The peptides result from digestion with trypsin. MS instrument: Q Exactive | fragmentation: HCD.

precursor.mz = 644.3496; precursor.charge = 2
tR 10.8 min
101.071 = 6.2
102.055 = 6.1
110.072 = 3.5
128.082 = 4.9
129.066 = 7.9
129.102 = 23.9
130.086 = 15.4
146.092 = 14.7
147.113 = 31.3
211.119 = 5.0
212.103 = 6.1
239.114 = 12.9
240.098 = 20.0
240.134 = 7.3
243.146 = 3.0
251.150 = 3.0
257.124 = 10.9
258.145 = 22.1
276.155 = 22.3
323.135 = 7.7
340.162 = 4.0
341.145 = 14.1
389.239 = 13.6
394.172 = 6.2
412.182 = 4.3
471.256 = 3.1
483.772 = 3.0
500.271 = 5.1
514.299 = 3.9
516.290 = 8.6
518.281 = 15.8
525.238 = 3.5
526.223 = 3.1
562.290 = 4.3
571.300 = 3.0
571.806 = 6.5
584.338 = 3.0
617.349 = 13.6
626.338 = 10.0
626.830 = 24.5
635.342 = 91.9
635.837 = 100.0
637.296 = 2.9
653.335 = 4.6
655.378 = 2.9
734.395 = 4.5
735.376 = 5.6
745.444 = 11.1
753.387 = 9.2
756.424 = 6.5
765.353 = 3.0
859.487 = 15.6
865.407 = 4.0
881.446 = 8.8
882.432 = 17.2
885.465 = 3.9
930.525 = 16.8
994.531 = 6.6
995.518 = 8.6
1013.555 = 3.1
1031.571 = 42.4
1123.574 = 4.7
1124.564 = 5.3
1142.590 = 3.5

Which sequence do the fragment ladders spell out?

Converting the precursor at m/z 644.3496 (2+) to neutral mass gives 1286.685 Da.

y ladder, starting at 19.018 for water plus a proton, read from the C-terminus:
y1 147.113: +128.095 = K
y2 276.155: +129.042 = E
y3 389.239: +113.084 = L/I
y4 518.281: +129.042 = E
y5 617.349: +99.068 = V
y6 745.444: +128.095 = K
y7 859.487: +114.043 = N
y8 930.525: +71.038 = A
y9 1031.571: +101.046 = T
How far from the last y ion to MH+? 256.12 = a gap consistent with Q + Q

Sequence with mass gaps: [256.12 Da]TANKVELEK. L stands for leucine or isoleucine, which have the same mass.

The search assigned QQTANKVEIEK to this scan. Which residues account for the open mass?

Gap 256.12 -> QQ (256.117)
The whole peptide comes to 1286.683 Da, against 1286.685 measured.

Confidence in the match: firm, 99%
Fragment ions: 101.071 a1, 102.055 E immonium, 129.102 y1-H2O, 130.086 y1-NH3, 147.113 y1, 239.114 b2-H2O, 240.098 b2-NH3, 243.146 int NK, 257.124 b2, 258.145 y2-H2O, 276.155 y2, 340.162 b3-H2O, 341.145 b3-NH3, 389.239 y3, 412.182 b4-NH3, 471.256 int NKVE, 500.271 y4-H2O, 516.290 y9(2+), 518.281 y4, 525.238 b5-H2O, 526.223 b5-NH3, 562.290 b10-H2O(2+), 571.300 b10(2+), 571.806 y10-NH3(2+), 617.349 y5, 635.342 precursor-H2O(2+), 635.837 precursor-NH3(2+), 653.335 b6-H2O, 745.444 y6, 753.387 b7-NH3, 859.487 y7, 881.446 b8-H2O, 882.432 b8-NH3, 930.525 y8, 994.531 b9-H2O, 995.518 b9-NH3, 1013.555 y9-H2O, 1031.571 y9, 1123.574 b10-H2O, 1124.564 b10-NH3